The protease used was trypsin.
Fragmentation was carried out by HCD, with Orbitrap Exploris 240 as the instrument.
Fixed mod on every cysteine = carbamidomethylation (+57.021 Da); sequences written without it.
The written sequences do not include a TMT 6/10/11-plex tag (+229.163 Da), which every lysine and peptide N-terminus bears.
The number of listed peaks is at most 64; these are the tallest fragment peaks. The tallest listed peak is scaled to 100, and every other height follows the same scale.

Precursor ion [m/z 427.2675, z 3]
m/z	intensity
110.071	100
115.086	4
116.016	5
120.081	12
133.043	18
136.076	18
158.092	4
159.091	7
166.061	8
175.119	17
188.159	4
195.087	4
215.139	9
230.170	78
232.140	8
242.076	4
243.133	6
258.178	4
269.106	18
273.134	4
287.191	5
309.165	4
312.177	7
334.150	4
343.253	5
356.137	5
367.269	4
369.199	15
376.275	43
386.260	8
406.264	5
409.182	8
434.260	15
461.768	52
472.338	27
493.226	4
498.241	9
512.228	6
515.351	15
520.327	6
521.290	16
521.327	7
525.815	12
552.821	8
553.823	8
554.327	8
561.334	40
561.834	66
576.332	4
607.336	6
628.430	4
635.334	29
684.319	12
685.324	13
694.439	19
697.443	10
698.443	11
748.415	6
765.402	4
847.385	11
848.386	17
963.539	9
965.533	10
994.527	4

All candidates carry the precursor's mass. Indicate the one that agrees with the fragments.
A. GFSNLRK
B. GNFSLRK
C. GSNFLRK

Answer: A, GFSNLRK. Totals of matched b and y ions: 6 for A, 4 for B and 4 for C.

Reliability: 99%
Explained peaks: [(376.275, "y1"), (287.191, "b1"), (434.260, "b2"), (521.290, "b3"), (635.334, "b4"), (748.415, "b5"), (515.351, "y2-NH3"), (258.178, "y2-NH3^2"), (628.430, "y3-NH3"), (406.264, "a2"), (607.336, "a4"), (120.081, "immonium F"), (230.170, "tag ion")]